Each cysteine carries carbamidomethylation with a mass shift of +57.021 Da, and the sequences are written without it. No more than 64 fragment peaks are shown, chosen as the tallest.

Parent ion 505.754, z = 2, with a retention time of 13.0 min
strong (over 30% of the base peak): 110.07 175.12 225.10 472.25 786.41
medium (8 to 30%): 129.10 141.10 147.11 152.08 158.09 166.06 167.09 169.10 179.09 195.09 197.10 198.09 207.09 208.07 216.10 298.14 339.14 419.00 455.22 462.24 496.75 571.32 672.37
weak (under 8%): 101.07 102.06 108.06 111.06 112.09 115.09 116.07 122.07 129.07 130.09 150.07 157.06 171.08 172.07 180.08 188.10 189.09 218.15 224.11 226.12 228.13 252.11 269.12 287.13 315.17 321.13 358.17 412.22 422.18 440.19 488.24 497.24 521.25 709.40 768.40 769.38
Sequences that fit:
#1 SHNTVPAER (prob. 0.99)
Elemental formula: C41H67N15O15 | Bond coverage: 6 of 8 | Protein match: BMA-PQN-22 (Bma-pqn-22, A0A4E9ETY6) | Position in protein: 372-380 | Protein's organism: Brugia malayi | Measured neutral mass: 1009.493 Da
Interpreted peaks:
175.12 → y1
472.25 → y4
571.32 → y5
672.37 → y6
786.41 → y7
462.24 → y8++
225.10 → b2
339.14 → b3
440.19 → b4
158.09 → y1-NH3
287.13 → y2-NH3
358.17 → y3-NH3
455.22 → y4-NH3
768.40 → y7-H2O
769.38 → y7-NH3
207.09 → b2-H2O
321.13 → b3-H2O
422.18 → b4-H2O
521.25 → b5-H2O
197.10 → a2
496.75 → parent-H2O++
497.24 → parent-NH3++
141.10 → internal PA-CO
169.10 → internal PA
188.10 → internal NT-CO
198.09 → internal NT-H2O
216.10 → internal NT
224.11 → internal HN-CO
252.11 → internal HN
298.14 → internal PAE
315.17 → internal NTV
412.22 → internal NTVP
102.06 → immonium E
110.07 → immonium H
112.09 → immonium R-NH3

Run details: The sample is from Brugia malayi. Sample conditions: material: whole worms; time: adult male; treatment: PNGase F deglycosylation in 18O water; extract: total tryptic peptides (no enrichment). Enzyme used for proteolysis: trypsin. The instrument in this experiment was Q Exactive.